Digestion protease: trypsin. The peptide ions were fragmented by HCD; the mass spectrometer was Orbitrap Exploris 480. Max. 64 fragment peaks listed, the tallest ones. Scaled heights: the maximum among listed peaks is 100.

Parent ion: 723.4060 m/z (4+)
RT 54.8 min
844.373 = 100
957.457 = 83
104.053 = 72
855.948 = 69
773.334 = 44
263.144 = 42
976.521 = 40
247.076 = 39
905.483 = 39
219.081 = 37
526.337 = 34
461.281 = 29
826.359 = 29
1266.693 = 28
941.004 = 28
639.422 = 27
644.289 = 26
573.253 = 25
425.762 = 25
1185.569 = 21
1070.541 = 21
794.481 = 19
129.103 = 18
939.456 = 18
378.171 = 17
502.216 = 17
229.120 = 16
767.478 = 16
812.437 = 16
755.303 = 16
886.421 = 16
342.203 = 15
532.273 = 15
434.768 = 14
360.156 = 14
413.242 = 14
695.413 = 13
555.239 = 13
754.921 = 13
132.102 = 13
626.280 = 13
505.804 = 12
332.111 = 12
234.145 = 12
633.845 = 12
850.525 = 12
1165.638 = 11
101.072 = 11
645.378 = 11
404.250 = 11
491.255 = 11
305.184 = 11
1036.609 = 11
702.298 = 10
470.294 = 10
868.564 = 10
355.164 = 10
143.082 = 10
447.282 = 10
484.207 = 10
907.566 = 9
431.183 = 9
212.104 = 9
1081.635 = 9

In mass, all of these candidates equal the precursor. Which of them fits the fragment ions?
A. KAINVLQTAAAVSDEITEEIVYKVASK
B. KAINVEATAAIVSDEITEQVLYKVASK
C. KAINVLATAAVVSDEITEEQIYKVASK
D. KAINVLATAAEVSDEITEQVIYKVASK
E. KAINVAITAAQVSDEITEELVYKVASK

A

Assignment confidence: 0.99
Peaks accounted for:
101.072,Q immonium
129.103,y1-H2O
234.145,y2
305.184,y3
332.111,int(SDE)
342.203,int(EIV)
404.250,y4
425.762,b8-H2O^2
431.183,int(VSDE)
434.768,b8^2
461.281,b9-H2O^2
470.294,b9^2
505.804,b10^2
526.337,b5
633.845,y11^2
639.422,b6
695.413,y6
754.921,y13^2
767.478,b7
794.481,y7
812.437,y14^2
850.525,b8-H2O
855.948,y15^2
905.483,y16^2
907.566,y8
941.004,y17^2
976.521,y18^2
1036.609,y9
1081.635,b11
1165.638,y10
1266.693,y11
Apparently also in the isolation window: AATEEAAEALIDML, charge 2, m/z 724.36; its peaks: y1 132.102, b2 143.082, y2 263.144, y3 378.171, y4 491.255, b5 502.216, b6 573.253, b7 644.289, b8 773.334, b9 844.373, b10 957.457, b11 1070.541, b12 1185.569